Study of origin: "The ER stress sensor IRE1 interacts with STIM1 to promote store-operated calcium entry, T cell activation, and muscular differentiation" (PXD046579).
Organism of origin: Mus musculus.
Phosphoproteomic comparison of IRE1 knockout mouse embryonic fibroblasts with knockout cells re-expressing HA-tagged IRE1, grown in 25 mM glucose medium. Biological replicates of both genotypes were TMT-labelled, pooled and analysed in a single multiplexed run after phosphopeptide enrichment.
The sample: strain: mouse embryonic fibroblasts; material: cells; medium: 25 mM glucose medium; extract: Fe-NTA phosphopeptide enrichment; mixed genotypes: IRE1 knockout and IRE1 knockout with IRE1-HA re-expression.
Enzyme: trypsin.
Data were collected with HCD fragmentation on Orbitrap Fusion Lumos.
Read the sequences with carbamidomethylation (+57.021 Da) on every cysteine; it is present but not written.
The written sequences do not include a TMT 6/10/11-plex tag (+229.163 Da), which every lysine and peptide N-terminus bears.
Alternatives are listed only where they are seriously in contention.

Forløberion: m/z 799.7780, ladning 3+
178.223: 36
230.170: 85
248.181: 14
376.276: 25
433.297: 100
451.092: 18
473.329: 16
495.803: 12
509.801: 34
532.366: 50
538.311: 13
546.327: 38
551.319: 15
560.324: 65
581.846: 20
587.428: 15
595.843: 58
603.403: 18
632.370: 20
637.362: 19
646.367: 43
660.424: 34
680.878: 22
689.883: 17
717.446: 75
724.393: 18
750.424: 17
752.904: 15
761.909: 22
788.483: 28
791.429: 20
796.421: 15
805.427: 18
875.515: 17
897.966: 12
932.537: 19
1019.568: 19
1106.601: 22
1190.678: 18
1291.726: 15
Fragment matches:
230.170: cleaved tag
376.276: y1
433.297: y2
509.801: b6 2+
532.366: y3
551.319: b7-H2O 2+
560.324: b7 2+
587.428: b1
595.843: b8 2+
603.403: y4
637.362: b9-H2O 2+
646.367: b9 2+
660.424: y5
680.878: b10-H2O 2+
689.883: b10 2+
717.446: y6
724.393: b11-H2O 2+
752.904: b12-H2O 2+
761.909: b12 2+
788.483: y7
796.421: b13-H2O 2+
805.427: b13 2+
875.515: y8
897.966: b16 2+
932.537: y9
1019.568: y10
1106.601: y11
1190.678: b8
1291.726: b9
Call: KEGTGSTATSSGSAGGAVGK
Conf.: almost certain, 99%
Mods: only the fixed ones
Precursor error: +0.3 ppm
Explained intensity: 80%
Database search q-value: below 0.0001
Observed mass: 2396.312 Da
Stretches of unproven order: E2-S6